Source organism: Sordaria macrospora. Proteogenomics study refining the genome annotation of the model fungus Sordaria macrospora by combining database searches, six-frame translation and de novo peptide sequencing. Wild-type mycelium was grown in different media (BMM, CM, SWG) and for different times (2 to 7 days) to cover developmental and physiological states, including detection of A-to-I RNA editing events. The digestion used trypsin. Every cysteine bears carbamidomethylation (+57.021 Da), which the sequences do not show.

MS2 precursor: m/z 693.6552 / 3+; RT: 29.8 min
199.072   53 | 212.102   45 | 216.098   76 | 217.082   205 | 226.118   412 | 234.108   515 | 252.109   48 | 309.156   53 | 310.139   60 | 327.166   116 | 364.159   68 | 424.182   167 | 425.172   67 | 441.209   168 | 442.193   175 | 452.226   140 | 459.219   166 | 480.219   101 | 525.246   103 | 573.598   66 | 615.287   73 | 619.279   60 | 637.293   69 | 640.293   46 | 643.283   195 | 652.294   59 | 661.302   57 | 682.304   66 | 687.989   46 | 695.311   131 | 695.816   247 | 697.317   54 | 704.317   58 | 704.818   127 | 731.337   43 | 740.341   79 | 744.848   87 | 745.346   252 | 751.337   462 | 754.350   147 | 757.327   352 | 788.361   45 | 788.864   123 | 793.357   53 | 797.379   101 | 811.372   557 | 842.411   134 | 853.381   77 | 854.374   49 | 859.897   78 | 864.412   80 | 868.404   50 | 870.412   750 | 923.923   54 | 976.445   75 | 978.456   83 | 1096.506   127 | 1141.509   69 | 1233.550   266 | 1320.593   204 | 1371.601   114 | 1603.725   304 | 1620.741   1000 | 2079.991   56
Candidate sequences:
* IDNHYNIPEHSSVNPQTN (prob. 99%)
PTMs: none
Calculated mass: 2077.9453 Da
Error: -0.8 ppm
Backbone bonds with an ion: 9 of 17
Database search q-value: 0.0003
From protein: Uncharacterized protein (SMACR_05340, A0A8S8ZSR6)
Protein positions: 132-149
Species: Sordaria macrospora
Measured neutral mass: 2077.944 Da
Termini: one end was not made by the enzyme
Order taken from the database: I1-H4, P8-E9, H10-S11, V13-N14, P15-Q16, T17-N18
Labelled peaks: 234.108: y(2), 459.219: y(4), 480.219: b(4), 643.283: b(5), 757.327: b(6), 870.412: b(7), 1096.506: b(9), 1320.593: b(11), 704.317: b(12) 2+, 1620.741: b(14), 216.098: y(2)-H2O, 217.082: y(2)-NH3, 441.209: y(4)-H2O, 442.193: y(4)-NH3, 859.897: y(15)-H2O 2+, 853.381: b(7)-NH3, 652.294: b(11)-NH3 2+, 695.311: b(12)-H2O 2+, 744.848: b(13)-H2O 2+, 745.346: b(13)-NH3 2+, 1603.725: b(14)-NH3, 452.226: a(4), 615.287: a(5), 842.411: a(7), 212.102: internal NP, 226.118: internal PQ, 252.109: internal NH, 309.156: internal PQT-H2O, 327.166: internal PQT, 364.159: internal PEH, 637.293: internal PEHSSV